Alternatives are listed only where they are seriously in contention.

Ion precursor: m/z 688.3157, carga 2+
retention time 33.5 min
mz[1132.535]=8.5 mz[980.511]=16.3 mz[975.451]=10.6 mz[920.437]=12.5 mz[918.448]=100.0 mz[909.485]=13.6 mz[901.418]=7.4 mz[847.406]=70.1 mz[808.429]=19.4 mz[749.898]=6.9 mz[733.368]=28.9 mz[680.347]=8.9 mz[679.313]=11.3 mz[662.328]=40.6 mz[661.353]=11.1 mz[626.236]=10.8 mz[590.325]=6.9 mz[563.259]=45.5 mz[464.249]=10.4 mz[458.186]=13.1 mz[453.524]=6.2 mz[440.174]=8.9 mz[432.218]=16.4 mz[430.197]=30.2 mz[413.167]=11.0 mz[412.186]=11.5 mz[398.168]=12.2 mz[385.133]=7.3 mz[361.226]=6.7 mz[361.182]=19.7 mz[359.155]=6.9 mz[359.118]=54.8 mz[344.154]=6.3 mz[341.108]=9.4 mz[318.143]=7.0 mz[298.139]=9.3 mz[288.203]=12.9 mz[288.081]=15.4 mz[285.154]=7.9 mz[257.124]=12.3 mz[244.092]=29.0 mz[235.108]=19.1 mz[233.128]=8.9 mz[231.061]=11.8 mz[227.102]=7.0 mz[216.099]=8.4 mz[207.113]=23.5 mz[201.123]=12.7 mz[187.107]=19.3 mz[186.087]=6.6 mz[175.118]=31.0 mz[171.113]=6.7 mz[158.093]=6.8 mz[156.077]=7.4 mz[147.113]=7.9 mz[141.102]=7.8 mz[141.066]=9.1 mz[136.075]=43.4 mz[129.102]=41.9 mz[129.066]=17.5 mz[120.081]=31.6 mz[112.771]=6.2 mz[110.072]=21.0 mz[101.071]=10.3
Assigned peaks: y1 at 175.118 | y3 at 361.182 | y4 at 432.218 | y5 at 563.259 | y6 at 662.328 | y7 at 733.368 | y8 at 847.406 | y9 at 918.448 | y11 at 1132.535 | b2 at 129.066 | b3 at 244.092 | b4 at 359.118 | b5 at 458.186 | y1-NH3 at 158.093 | y3-NH3 at 344.154 | y9-NH3 at 901.418 | b4-H2O at 341.108 | b5-H2O at 440.174 | b7-NH3 at 626.236 | a2 at 101.071 | a3 at 216.099 | precursor-H2O^2 at 679.313 | internal VA at 171.113 | internal AN at 186.087 | internal DD at 231.061 | internal ANA at 257.124 | internal VAN at 285.154 | internal GDD at 288.081
Putative peptide: AGDDVANAVMAGER (prob. 0.99)
Precursor error: -2.1 ppm
Explained intensity: 55%
Species: Diaphorina citri
Stretches of unproven order: A1-G2, G12-E13

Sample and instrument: This sample is of Diaphorina citri origin. The digest was prepared with trypsin. Spectra were acquired on Q Exactive.